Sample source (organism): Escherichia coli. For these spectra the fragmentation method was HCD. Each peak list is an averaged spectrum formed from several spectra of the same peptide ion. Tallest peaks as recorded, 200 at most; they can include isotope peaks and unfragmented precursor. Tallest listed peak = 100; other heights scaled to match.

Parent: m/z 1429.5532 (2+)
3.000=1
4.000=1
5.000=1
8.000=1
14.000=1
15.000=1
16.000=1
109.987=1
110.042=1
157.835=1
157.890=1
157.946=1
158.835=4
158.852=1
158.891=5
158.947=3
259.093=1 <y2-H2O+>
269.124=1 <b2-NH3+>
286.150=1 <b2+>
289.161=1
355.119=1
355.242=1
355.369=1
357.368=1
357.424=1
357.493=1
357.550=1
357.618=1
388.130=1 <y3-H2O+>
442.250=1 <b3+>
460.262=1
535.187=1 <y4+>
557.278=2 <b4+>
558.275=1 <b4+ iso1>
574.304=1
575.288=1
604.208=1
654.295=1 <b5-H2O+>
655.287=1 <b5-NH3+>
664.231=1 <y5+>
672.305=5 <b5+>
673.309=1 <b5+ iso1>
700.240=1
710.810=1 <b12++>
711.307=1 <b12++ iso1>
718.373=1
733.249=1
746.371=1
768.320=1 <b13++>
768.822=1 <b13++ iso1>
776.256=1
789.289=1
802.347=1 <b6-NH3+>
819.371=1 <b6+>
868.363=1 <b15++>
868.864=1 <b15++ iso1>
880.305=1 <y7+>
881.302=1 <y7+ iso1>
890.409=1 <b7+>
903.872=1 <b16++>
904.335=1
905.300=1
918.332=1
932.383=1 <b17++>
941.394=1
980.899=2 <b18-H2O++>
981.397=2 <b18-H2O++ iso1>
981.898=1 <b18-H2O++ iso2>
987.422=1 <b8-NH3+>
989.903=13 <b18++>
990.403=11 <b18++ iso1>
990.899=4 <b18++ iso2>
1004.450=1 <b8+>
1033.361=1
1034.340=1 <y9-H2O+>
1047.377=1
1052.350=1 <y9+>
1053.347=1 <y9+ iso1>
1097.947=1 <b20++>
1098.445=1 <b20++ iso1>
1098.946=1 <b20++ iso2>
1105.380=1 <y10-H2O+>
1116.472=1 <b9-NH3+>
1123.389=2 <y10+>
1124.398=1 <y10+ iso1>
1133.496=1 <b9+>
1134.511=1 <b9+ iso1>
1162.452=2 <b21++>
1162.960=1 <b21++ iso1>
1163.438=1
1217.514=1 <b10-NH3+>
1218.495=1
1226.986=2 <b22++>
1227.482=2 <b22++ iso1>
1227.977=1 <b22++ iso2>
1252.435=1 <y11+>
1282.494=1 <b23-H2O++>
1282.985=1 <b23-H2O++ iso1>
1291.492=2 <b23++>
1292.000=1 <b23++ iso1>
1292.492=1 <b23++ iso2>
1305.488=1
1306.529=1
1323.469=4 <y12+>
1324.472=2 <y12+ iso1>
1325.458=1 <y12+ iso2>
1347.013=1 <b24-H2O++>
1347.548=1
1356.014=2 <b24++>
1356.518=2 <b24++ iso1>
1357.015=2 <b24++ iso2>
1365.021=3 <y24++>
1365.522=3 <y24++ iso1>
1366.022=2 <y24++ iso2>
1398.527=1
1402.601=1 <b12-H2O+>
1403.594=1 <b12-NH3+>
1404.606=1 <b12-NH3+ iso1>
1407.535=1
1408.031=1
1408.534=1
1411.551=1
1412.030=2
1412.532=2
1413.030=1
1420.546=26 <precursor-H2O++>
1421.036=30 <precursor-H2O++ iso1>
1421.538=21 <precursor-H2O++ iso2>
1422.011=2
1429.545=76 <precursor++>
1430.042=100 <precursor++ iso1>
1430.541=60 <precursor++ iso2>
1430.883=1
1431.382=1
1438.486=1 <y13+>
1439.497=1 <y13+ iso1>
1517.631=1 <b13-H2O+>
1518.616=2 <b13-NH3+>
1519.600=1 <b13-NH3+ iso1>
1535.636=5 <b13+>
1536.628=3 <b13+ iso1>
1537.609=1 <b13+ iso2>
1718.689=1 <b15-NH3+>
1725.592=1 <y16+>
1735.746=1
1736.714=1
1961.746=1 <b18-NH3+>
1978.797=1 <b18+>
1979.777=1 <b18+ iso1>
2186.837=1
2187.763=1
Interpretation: ERRDDFANETADDAEAGDSEEEEEE [confident, 99%]
Molecular formula: C111H164N32O57
Monoisotopic mass: 2857.0918 Da
Backbone bonds with an ion: 21 of 24
Organism: Escherichia coli
Stretches of unproven order: T10-D12, S19-E20